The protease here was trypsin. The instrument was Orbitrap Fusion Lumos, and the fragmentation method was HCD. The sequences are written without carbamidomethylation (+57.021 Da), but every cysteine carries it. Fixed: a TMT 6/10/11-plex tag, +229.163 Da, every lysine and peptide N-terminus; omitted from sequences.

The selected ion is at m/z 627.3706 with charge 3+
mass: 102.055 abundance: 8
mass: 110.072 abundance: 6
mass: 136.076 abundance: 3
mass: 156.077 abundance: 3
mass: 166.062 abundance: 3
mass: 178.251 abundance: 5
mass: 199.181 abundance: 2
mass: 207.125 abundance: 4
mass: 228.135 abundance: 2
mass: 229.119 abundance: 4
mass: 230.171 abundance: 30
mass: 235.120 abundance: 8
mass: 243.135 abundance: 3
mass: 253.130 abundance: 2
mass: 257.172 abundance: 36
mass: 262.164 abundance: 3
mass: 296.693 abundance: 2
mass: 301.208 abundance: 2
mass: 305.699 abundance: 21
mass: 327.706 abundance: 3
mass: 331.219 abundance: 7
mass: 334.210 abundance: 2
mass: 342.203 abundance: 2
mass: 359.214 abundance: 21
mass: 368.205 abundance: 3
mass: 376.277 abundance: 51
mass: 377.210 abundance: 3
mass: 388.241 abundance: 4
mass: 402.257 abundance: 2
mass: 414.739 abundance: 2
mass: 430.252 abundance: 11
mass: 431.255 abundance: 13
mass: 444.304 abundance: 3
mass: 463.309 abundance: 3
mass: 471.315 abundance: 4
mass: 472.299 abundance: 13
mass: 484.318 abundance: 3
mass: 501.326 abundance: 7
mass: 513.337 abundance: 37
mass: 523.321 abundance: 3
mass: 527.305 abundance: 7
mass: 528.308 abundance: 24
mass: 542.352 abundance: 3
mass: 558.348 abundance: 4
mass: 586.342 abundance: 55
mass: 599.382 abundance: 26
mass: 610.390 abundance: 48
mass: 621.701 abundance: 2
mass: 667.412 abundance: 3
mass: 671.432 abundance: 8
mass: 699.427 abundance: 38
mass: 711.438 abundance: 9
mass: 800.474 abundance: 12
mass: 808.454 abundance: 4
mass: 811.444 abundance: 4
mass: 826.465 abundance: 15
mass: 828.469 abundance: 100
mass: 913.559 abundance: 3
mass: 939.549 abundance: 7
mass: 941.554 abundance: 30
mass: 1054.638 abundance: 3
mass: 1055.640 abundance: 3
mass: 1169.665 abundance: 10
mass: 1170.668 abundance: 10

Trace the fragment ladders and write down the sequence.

Neutral precursor mass: 1879.090 Da, from m/z 627.3706 at charge 3+.

Beginning at water plus a proton (19.018), read the y ions from the C-terminus:
y1 376.277: +357.259 = K(+229.16)
y2 513.337: +137.060 = H
y3 610.390: +97.053 = P
y4 711.438: +101.048 = T
y5 826.465: +115.027 = D
y6 939.549: +113.084 = L/I
The gap from the last y ion to the whole peptide (MH+) is 940.55, which corresponds to a stretch of undetermined residues

b series (read from the N-terminus; start 1.007, a proton):
b1 359.214: +358.207 = E with the terminal +229.16
b2 472.299: +113.085 = L/I
b3 586.342: +114.043 = N
b4 699.427: +113.085 = L/I
b5 828.469: +129.042 = E
b6 941.554: +113.085 = L/I
b7 1054.638: +113.084 = L/I
b8 1169.665: +115.027 = D

ELNLEIIDTPHK matches; calculated mass 1879.082 Da. The steps do not tell L from I, so the letters chosen there are not shown by the ladders.

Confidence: almost certain, 99%
Annotated peaks:
| m/z | ion |
|---|---|
| 102.06 | imm. E |
| 110.07 | imm. H |
| 207.13 | PH-CO internal |
| 228.14 | LN internal |
| 229.12 | ID internal |
| 230.17 | cleaved tag |
| 235.12 | PH internal |
| 243.14 | LE internal |
| 257.17 | y2^2+ |
| 305.70 | y3^2+ |
| 331.22 | a1 |
| 342.20 | IID internal |
| 359.21 | b1 |
| 376.28 | y1 |
| 444.30 | a2 |
| 472.30 | b2 |
| 513.34 | y2 |
| 558.35 | a3 |
| 586.34 | b3 |
| 610.39 | y3 |
| 621.70 | parent-NH3^3+ |
| 671.43 | a4 |
| 699.43 | b4 |
| 711.44 | y4 |
| 800.47 | a5 |
| 808.45 | y5-H2O |
| 811.44 | b5-NH3 |
| 826.47 | y5 |
| 828.47 | b5 |
| 913.56 | a6 |
| 939.55 | y6 |
| 941.55 | b6 |
| 1054.64 | b7 |
| 1055.64 | b7 M+1 |
| 1169.67 | b8 |
| 1170.67 | b8 M+1 |